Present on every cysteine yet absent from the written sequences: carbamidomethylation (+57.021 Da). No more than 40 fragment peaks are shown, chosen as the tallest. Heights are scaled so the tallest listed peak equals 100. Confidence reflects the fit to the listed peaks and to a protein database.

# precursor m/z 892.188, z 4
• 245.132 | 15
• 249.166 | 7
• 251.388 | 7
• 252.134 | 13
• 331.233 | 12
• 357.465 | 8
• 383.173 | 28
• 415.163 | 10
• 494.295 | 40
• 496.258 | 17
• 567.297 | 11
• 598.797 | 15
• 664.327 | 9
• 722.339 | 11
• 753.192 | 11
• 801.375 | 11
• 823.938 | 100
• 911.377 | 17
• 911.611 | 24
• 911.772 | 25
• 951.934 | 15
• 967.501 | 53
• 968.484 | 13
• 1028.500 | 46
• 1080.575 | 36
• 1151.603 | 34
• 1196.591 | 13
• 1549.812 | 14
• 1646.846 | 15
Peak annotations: y3 = 331.233 | y4 = 494.295 | y8 = 967.501 | y9 = 1080.575 | y10 = 1151.603 | y14 = 1549.812 | y15 = 1646.846 | y15++ = 823.938 | b2 = 245.132 | b7 = 801.375 | b9 = 1028.500 | b11 = 1196.591 | b11++ = 598.797 | b12++ = 664.327 | y10-H2O++ = 567.297 | b17-NH3++ = 951.934 | int. PPG = 252.134 | int. PPGM = 383.173 | int. PAMD = 415.163 | int. PPGML = 496.258
Putative peptide: MLGFTNHINPAMDFTQTPPGMLALDNMLYLAK
Estimated probability: 0.90
Other possibilities: none
Modified residues: none
Intensity explained: 80%
Bond coverage: 12 of 31
From protein: Engulfment and cell motility protein 2 (ELMO2, Q96JJ3)
Observed mass: 3564.723 Da
Residues the ladder does not order: M1-L2, G3-H7, I8-N9, P10-A11, D13-T17, P19-L22, D25-L28, L30-K32

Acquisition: The sample was prepared from Homo sapiens. Proteins were subjected to digestion with trypsin. The fragments were produced by HCD.